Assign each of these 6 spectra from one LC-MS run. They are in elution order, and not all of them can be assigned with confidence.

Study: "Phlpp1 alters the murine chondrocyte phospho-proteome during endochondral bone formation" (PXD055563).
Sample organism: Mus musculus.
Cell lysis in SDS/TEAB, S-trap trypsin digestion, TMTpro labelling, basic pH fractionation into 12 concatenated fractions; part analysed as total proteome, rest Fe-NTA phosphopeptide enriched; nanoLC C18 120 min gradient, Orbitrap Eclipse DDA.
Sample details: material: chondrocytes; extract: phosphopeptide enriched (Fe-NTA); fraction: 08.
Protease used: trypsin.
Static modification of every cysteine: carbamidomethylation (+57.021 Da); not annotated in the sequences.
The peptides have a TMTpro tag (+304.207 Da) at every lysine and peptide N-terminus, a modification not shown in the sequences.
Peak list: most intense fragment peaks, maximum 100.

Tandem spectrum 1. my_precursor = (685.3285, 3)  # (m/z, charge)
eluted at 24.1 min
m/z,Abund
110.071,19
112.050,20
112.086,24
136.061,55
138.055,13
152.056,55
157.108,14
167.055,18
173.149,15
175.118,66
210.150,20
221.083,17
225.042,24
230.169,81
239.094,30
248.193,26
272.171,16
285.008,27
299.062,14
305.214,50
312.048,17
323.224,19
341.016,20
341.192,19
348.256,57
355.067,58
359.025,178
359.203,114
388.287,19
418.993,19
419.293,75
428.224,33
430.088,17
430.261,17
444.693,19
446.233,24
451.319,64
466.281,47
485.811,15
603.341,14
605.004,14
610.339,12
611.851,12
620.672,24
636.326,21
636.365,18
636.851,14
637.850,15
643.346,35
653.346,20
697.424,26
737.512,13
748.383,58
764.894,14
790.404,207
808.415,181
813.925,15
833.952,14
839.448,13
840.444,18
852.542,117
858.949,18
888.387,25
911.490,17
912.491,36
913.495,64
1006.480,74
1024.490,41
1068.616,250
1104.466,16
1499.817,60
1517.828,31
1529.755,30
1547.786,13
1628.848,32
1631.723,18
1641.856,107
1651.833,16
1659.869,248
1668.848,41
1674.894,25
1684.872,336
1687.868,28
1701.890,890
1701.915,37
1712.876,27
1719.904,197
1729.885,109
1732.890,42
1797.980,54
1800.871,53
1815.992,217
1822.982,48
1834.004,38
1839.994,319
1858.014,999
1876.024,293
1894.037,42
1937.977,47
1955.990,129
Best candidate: KDTDHS[Phospho]RS[Phospho]PSR [likely]; or KDTDHS[Phospho]RSPS[Phospho]R [unlikely]
Same sequence; the site is what is uncertain.
From protein: Serine/arginine-rich splicing factor 4 (Srsf4, Q8VE97)
Fragment matches for the leading candidate: 1068.616 b4, 852.542 b2, 359.203 y3, 175.118 y1, 305.214 tag ion, 428.224 y4-H3PO4, 888.387 y7-H3PO4, 112.086 Imm-R-NH3, 110.071 Imm-H, 341.192 y3-H2O, 444.693 y7-H3PO4 2+, 1104.466 y9-H3PO4, 637.850 b6-H3PO4 2+, 603.341 b5 2+, 157.108 y1-H2O, 764.894 b7 2+, 737.512 b1

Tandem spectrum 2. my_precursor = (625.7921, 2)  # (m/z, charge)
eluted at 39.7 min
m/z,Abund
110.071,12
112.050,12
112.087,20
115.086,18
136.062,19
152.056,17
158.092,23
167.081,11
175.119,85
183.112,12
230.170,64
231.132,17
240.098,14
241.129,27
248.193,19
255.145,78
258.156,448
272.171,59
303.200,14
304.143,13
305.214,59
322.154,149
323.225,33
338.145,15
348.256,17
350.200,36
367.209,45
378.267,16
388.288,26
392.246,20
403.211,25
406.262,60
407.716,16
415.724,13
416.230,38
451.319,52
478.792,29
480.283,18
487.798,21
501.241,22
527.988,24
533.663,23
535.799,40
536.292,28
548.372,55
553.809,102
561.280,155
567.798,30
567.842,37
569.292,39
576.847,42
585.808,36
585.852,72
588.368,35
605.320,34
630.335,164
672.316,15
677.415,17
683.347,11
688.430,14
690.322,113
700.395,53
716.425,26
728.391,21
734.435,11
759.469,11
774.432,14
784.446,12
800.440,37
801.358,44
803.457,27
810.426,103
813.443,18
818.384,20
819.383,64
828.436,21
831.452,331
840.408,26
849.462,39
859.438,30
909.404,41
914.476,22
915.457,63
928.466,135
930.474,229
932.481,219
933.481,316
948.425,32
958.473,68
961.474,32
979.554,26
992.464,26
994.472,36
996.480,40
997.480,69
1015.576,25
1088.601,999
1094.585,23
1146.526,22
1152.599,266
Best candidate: TLS[Phospho]QDM[Oxidation]R [probable]
Mods: phosphorylation on S3 and oxidation on M6
Calculated monoisotopic mass: 1249.5698 Da
Error: -0.2 ppm
From protein: Multivesicular body subunit 12A (Mvb12a, Q78HU3)
Order taken from the database: L2-D5
Fragment matches: 258.156 y2-CH4SO, 831.452 b5-H3PO4, 322.154 y2, 175.119 y1, 406.262 b1, 305.214 tag ion, 588.368 b3-H3PO4, 716.425 b4-H3PO4, 158.092 y1-NH3, 501.241 y4-CH4SO, 112.087 Imm-R-NH3, 378.267 a1, 304.143 y2-H2O

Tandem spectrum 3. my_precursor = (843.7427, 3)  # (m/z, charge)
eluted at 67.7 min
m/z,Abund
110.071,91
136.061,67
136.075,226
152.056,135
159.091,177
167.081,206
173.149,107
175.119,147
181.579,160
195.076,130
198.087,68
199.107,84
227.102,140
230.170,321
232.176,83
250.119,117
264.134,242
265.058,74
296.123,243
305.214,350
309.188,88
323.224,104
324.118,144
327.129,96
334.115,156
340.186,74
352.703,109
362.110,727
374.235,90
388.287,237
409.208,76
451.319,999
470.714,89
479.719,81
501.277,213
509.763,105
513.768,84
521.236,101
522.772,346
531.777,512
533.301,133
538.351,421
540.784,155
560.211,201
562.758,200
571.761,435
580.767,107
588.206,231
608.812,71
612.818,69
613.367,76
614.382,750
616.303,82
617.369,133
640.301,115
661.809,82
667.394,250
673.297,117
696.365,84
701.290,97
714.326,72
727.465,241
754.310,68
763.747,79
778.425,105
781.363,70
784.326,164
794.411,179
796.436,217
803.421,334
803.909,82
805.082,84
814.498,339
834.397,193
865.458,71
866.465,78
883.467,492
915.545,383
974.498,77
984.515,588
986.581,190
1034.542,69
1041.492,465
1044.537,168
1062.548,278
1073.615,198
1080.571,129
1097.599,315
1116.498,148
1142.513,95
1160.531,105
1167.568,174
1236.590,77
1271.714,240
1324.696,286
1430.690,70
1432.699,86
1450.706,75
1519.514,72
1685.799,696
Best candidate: RSS[Phospho]SSS[Phospho]TTPTSATSLYK [unlikely]; or RSS[Phospho]SS[Phospho]STTPTSATSLYK [unlikely]; or RS[Phospho]SSSS[Phospho]TTPTSATSLYK [unlikely]; or RS[Phospho]SSS[Phospho]STTPTSATSLYK [unlikely]
Same sequence; the site is what is uncertain.
From protein: Cingulin-like protein 1 (Cgnl1, Q6AW69)
Fragment matches for the leading candidate: 451.319 y1, 614.382 y2, 915.545 y5, 305.214 tag ion, 814.498 y4, 727.465 y3, 1271.714 y9, 136.075 Imm-Y, 1073.615 y7, 986.581 y6, 617.369 b3-H3PO4, 352.703 b4-H3PO4 2+, 580.767 b8-H3PO4 2+, 1160.531 b8-H3PO4, 309.188 b3-H3PO4 2+, 479.719 b6-H3PO4 2+

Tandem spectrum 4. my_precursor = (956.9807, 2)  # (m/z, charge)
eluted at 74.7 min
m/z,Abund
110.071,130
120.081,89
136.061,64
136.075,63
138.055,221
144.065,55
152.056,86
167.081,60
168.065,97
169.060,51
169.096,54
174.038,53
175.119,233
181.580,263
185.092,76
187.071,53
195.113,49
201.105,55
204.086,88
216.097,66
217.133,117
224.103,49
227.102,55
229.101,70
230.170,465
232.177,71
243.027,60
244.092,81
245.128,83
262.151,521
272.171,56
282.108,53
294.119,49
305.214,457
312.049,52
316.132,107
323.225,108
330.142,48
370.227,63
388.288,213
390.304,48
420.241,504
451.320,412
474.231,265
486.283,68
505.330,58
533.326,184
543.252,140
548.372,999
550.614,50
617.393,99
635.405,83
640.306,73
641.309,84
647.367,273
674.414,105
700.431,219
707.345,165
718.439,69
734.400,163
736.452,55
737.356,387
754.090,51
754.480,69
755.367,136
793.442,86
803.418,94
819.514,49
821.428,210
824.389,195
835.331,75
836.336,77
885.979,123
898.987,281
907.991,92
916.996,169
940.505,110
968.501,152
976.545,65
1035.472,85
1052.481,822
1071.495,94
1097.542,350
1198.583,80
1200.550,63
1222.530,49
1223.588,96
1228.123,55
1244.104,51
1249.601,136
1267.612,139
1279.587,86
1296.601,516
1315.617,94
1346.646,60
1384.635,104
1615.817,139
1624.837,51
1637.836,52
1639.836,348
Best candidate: DLNSSFETS[Phospho]PK [probable]; or DLNSSFET[Phospho]SPK [unlikely]
Same sequence; the site is what is uncertain.
Mods: phosphorylation on S9
Calculated monoisotopic mass: 1911.9476 Da
Error: -0.4 ppm
From protein: Serine/threonine-protein kinase VRK3 (Vrk3, Q8K3G5)
Order taken from the database: none
Fragment matches for the leading candidate: 548.372 y2, 420.241 b1, 305.214 tag ion, 451.320 y1, 1097.542 b7, 647.367 b3, 821.428 b5, 533.326 b2, 734.400 b4, 968.501 b6, 1267.612 b9-H3PO4, 940.505 a6, 617.393 y3-H3PO4, 803.418 b5-H2O, 907.991 precursor-H3PO4 2+, 120.081 Imm-F, 793.442 a5, 1198.583 b8, 718.439 y4-H3PO4, 505.330 a2

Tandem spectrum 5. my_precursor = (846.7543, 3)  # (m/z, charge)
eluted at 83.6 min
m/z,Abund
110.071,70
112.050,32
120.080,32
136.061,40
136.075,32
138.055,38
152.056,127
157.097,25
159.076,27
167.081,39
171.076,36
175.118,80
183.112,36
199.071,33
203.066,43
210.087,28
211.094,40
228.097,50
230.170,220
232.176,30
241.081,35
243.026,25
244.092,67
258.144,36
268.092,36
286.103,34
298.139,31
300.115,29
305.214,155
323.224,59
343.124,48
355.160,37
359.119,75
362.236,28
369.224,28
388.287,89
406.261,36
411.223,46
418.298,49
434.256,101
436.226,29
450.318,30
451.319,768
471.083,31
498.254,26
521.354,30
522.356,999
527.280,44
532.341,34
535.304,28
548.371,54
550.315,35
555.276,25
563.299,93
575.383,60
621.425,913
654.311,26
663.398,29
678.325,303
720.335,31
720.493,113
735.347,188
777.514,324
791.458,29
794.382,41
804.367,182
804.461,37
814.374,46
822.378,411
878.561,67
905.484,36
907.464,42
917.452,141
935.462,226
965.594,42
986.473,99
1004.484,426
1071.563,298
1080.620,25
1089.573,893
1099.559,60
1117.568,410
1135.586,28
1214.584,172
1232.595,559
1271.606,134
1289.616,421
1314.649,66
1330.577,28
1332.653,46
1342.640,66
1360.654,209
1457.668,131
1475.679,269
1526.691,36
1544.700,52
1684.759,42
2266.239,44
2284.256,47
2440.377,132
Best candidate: EEDGSLS[Phospho]LDGADSTGVVAK [confident]
Mods: phosphorylation on S7
Calculated monoisotopic mass: 2537.2395 Da
Error: +0.6 ppm
From protein: Transcription intermediary factor 1-beta (Trim28, Q62318)
Order taken from the database: S7-D9, G10-A11
Fragment matches: 522.356 y2, 621.425 y3, 451.319 y1, 1232.595 b9-H3PO4, 1004.484 b7-H3PO4, 1289.616 b10-H3PO4, 822.378 b5, 1117.568 b8-H3PO4, 777.514 y5, 678.325 b3, 1475.679 b12-H3PO4, 935.462 b6, 1360.654 b11-H3PO4, 735.347 b4, 804.367 b5-H2O, 305.214 tag ion, 917.452 b6-H2O, 720.493 y4, 434.256 b1, 563.299 b2, 359.119 int(DGAD), 244.092 int(DGA), 878.561 y6, 203.066 int(DS), 907.464 a6, 965.594 y7, 794.382 a5, 258.144 int(GSL), 406.261 a1, 1330.577 b9, 535.304 a2, 159.076 int(TG), 1080.620 y8, 157.097 int(GV)

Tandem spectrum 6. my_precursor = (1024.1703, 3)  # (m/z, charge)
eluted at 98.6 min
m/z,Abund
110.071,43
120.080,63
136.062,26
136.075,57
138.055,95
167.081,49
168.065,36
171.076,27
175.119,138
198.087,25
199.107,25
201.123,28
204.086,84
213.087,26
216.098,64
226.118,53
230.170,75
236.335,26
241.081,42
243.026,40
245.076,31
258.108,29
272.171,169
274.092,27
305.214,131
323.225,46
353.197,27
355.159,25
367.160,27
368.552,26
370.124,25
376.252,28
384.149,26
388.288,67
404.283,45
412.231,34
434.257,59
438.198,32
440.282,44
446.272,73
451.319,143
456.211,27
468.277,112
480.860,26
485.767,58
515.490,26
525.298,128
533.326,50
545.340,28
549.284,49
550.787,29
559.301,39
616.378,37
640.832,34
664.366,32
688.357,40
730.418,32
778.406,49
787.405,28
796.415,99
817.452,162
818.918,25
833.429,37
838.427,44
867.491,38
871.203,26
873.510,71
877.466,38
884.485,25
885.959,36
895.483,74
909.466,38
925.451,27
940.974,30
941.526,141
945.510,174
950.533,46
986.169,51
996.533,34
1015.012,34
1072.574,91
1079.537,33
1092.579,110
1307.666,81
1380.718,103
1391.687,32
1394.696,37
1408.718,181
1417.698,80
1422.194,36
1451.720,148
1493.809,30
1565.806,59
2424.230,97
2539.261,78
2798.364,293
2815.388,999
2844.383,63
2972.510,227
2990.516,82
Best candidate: EDRPVS[Phospho]FYQLGSSQFQSNAVSLAR [confident]
Mods: phosphorylation on S6
Calculated monoisotopic mass: 3069.4882 Da
Error: +0.3 ppm
From protein: Arf-GAP with SH3 domain, ANK repeat and PH domain-containing protein 2 (Asap2, Q7SIG6)
Order taken from the database: P4-L10, S13-Q14, S21-A23
Fragment matches: 1408.718 b9-H3PO4, 945.510 y9, 817.452 y8, 1451.720 y14, 175.119 y1, 305.214 tag ion, 1092.579 y10, 2424.230 y22-H3PO4, 1307.666 y12, 2539.261 y23-H3PO4, 446.272 y4, 120.080 Imm-F, 434.257 b1, 485.767 b6-H3PO4 2+, 136.075 Imm-Y, 549.284 b2, 838.427 y16-NH3 2+, 688.357 b3-NH3, 559.301 b7-H3PO4 2+, 616.378 y6, 1394.696 y13, 833.429 b12-H3PO4 2+, 640.832 b8-H3PO4 2+, 730.418 y7, 940.974 b14-H3PO4 2+, 545.340 y5, 353.197 b3 2+, 884.485 b5-NH3